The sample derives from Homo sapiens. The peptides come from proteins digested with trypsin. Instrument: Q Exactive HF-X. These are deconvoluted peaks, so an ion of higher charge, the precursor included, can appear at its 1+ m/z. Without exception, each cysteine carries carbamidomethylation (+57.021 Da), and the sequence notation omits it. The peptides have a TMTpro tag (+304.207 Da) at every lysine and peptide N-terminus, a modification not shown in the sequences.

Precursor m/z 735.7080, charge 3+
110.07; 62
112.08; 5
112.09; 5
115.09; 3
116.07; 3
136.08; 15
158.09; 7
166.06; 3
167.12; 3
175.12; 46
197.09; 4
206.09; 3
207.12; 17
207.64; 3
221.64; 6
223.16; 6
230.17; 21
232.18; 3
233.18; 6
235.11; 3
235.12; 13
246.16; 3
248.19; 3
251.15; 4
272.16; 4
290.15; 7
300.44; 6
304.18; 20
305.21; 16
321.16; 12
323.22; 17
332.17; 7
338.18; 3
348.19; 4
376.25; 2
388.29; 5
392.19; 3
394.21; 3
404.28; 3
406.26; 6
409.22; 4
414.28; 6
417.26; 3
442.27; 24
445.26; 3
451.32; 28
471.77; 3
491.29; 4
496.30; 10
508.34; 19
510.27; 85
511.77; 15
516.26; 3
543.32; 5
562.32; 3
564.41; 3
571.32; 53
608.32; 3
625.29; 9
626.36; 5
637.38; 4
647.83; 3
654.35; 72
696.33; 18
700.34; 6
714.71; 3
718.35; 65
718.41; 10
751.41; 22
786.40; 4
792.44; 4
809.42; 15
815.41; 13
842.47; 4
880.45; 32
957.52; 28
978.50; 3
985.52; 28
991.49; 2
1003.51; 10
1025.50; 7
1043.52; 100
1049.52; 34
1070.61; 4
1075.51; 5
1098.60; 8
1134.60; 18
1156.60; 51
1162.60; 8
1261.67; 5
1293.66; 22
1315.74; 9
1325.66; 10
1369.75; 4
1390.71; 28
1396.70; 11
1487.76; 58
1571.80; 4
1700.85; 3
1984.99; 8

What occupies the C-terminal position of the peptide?
Arginine, R.

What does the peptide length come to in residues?
Its length is 16 residues.

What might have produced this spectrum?
* HEM[+15.9949]PPHIYAIADTAYR (prob. 0.99)

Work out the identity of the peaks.
y9	1043.52
y4	510.27
b3-CH4SO	654.35
b3	718.35
imm. H	110.07
y13	1487.76
b2	571.32
y10	1156.60
y1	175.12
b6	1049.52
y8	880.45
y12	1390.71
b6-CH4SO	985.52
b1	442.27
y11	1293.66
b4-CH4SO	751.41
a7	1134.60
y6	696.33
int. PH-CO	207.12
tag ion	305.21
imm. Y	136.08
y7	809.42
int. PH	235.12
b4	815.41
y2-NH3	321.16
b9	1396.70
b8	1325.66
y5	625.29
b7-CH4SO	1098.60
b7	1162.60
int. PPH	332.17
y9-H2O	1025.50
y1-NH3	158.09
a1	414.28
int. HI-CO	223.16
b1(2+)	221.64
b3-H2O	700.34
a2	543.32
imm. R-NH3	112.09
b8-CH4SO	1261.67
int. IYA	348.19
int. HI	251.15
y3	409.22
int. PPHI	445.26
b6-H2O(2+)	516.26
int. PPHIY	608.32
int. YA	235.11
y3-NH3	392.19
y2	338.18

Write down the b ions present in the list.
b1, b2, b3, b4, b6, b7, b8 and b9.